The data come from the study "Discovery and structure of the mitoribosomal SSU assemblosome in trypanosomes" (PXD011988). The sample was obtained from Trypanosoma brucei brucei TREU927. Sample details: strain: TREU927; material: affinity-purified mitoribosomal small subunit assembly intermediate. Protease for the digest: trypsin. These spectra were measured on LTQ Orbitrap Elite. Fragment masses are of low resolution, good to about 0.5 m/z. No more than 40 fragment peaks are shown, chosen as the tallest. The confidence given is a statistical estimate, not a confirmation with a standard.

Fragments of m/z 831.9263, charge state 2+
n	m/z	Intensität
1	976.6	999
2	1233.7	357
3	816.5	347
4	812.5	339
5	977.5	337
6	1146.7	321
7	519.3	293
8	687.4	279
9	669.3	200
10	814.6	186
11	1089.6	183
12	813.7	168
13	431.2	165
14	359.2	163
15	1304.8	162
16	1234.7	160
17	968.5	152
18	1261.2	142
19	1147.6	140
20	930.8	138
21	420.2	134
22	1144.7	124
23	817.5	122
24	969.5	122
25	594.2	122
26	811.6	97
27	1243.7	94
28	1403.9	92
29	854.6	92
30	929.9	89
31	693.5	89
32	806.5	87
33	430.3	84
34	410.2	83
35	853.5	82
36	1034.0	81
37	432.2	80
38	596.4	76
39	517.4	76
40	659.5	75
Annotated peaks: 420.2: y3 +MNR; 519.3: y4 +V; 976.6: y8; 1089.6: y9 +L; 1146.7: y10 +G; 1233.7: y11 +S; 1304.8: y12 +A; 1403.9: y13 +V; 359.2: b3 +C(cam)VV; 430.3: b4 +A; 517.4: b5 +S; 687.4: b7 +GL; 1144.7: b11; 1243.7: b12 +V; 812.5: y7-NH3; 693.5: y13-H2O^2; 669.3: b7-H2O; 816.5: b8-H2O; 659.5: a7; 806.5: a8; 813.7: y7-NH3 13C; 817.5: b8-H2O 13C; 977.5: y8 13C; 1147.6: y10 13C; 1234.7: y11 13C
Candidate sequences:
1) C(cam)VVASGLFPNVVMNR 0.99
Mods: carbamidomethylation on C1
Chemical formula: C72H119N21O20S2
Calculated monoisotopic mass: 1661.8382 Da
Matched intensity: 76%
Bonds covered: 8 of 14
Protein: RNA editing associated helicase 2 (REH2, Q581T1)
Precursor neutral mass: 1661.838 Da